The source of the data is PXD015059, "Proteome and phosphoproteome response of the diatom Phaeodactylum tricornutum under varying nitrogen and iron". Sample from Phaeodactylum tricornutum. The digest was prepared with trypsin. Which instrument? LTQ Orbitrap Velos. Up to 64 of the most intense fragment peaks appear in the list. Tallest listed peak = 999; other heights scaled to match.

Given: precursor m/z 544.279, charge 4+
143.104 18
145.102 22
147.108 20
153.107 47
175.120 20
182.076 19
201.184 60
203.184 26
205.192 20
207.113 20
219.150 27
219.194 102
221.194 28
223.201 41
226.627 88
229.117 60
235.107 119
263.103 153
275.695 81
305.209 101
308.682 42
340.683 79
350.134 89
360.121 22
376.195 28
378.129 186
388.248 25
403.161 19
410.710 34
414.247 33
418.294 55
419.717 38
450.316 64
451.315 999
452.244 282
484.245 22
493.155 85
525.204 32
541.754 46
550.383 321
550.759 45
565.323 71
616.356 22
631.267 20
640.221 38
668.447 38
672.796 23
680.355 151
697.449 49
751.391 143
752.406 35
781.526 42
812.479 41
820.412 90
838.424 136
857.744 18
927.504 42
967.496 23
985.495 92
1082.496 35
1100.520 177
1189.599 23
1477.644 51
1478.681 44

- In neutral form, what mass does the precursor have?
  The value is 2173.087 Da, the product of (m/z − 1.00728) and 4.

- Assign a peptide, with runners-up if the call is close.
  (itraq8)-M(ox)LDASFDFDDFVK(itraq8) - almost certain, 99%

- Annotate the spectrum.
  451.315: y1 +K(itraq8)
550.383: y2 +V
275.695: y2^2+
697.449: y3 +F
812.479: y4 +D
927.504: y5 +D
1189.599: y7 +DF
452.244: b1 +(itraq8)-M(ox)
565.323: b2 +L
680.355: b3 +D
751.391: b4 +A
838.424: b5 +S
985.495: b6 +F
1100.520: b7 +D
1477.644: b10 +FDD
616.356: b3-CH4SO
820.412: b5-H2O
1082.496: b7-H2O
207.113: int. SF-CO
229.117: int. LD
235.107: int. SF
263.103: int. FD
350.134: int. SFD
378.129: int. DFD
493.155: int. DFDD
305.209: whole tag

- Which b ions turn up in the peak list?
  b1, b2, b3, b4, b5, b6, b7 and b10.